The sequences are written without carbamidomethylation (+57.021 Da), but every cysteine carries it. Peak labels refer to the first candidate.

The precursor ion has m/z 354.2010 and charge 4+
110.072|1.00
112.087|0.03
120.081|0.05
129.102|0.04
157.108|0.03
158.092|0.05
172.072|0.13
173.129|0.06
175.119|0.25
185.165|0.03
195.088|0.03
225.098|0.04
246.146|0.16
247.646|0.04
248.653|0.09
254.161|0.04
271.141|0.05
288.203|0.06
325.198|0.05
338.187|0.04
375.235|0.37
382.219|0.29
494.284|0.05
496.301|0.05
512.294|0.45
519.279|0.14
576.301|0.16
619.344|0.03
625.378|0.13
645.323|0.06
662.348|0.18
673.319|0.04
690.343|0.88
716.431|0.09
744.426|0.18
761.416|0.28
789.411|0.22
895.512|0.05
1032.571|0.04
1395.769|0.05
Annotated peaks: -
Candidate: no confident match
Precursor neutral mass: 1412.775 Da

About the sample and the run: The study's record names Spodoptera frugiperda and Trichoplusia ni. Sample details: strain: Sf21; material: cells; extract: tryptic peptides, high pH reversed-phase prefractionated; method: MaxQuant Andromeda peak list, HCD FTMS. Protease used: trypsin. Peaks come from MaxQuant's processed lists, in which most multiply charged fragments are given as 1+.